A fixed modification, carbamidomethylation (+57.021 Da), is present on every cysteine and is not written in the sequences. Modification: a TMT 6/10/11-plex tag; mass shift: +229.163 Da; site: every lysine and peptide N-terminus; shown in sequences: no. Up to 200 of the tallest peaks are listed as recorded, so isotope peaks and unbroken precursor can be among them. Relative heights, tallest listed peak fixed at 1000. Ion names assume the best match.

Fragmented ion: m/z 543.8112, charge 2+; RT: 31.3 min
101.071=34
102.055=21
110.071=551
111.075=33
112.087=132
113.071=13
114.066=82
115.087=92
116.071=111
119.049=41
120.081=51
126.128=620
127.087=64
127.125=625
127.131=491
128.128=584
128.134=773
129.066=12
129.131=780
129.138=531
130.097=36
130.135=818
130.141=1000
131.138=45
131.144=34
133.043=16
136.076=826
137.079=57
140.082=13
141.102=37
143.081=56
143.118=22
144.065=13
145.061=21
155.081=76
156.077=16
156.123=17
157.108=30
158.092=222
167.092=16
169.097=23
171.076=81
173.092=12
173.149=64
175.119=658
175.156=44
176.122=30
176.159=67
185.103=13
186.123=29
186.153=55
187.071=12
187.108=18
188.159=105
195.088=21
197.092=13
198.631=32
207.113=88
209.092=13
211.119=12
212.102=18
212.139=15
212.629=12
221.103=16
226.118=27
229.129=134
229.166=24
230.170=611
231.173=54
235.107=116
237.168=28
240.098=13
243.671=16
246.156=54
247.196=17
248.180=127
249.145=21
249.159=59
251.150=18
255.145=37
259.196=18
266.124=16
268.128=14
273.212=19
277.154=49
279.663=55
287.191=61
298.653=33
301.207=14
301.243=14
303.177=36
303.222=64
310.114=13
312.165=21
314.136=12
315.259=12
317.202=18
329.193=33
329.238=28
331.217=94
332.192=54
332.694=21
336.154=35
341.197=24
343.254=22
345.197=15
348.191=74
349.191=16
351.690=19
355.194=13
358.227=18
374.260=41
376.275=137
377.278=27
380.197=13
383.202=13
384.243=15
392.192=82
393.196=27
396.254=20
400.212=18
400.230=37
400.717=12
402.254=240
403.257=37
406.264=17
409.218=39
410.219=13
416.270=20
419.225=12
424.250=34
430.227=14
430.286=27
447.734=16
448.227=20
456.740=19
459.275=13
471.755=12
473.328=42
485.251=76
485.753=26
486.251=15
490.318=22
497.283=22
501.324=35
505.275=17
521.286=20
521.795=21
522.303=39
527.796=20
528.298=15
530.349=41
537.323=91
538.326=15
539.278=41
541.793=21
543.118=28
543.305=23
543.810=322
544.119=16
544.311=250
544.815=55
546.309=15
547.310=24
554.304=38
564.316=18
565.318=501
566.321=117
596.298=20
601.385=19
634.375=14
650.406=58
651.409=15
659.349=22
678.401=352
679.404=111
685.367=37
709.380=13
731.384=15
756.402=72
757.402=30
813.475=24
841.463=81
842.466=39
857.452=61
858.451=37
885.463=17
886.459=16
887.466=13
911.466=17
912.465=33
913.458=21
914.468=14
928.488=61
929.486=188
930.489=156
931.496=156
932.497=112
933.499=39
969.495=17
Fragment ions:
mz,ion
175.12,y1+ +R
246.16,y2+ +A
409.22,y3+ +Y
522.30,y4+ +L
685.37,y5+ +Y
756.40,y6+ +A
331.22,b1+ +T
402.25,b2+ +A
565.32,b3+ +Y
678.40,b4+ +L
841.46,b5+ +Y
157.11,y1-H2O+
158.09,y1-NH3+
229.13,y2-NH3+
392.19,y3-NH3+
505.28,y4-NH3+
384.24,b2-H2O+
547.31,b3-H2O+
303.22,a1+
374.26,a2+
537.32,a3+
650.41,a4+
813.48,a5+
543.81,precursor++
207.11,internal AY-CO
235.11,internal AY
249.16,internal YL-CO
277.15,internal YL
348.19,internal AYL
112.09,imm R-NH3
136.08,imm Y
230.17,tag ion
126.13,tag reporter
127.13,tag reporter
127.13,tag reporter
128.13,tag reporter
128.13,tag reporter
129.13,tag reporter
129.14,tag reporter
130.14,tag reporter
130.14,tag reporter
131.14,tag reporter
131.14,tag reporter
137.08,imm Y iso1
176.12,y1+ iso1
231.17,tag ion iso1
349.19,internal AYL iso1
393.20,y3-NH3+ iso1
403.26,b2+ iso1
410.22,y3+ iso1
538.33,a3+ iso1
544.31,precursor++ iso1
544.82,precursor++ iso2
566.32,b3+ iso1
651.41,a4+ iso1
679.40,b4+ iso1
757.40,y6+ iso1
842.47,b5+ iso1
Possible peptides:
1. TAYLYAR - strong
Error: +0.6 ppm
Explained intensity: 71%
Bonds covered: 6 of 6
Source protein: Opticin (OPTC, Q9UBM4)
Location: 155-161
Species: Homo sapiens
Observed mass: 1085.608 Da

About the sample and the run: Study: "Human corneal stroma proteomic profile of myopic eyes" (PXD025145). The specimen is from Homo sapiens. The sample: run type: fraction series; material: corneal stroma tissue (surgical lenticule); clinical group: myopia; tmt channels: low myopia (3 pools) and high myopia (3 pools); fraction: fraction 8. The peptides come from proteins digested with trypsin. Mass spectrometer: Q Exactive. Fragmentation method: HCD.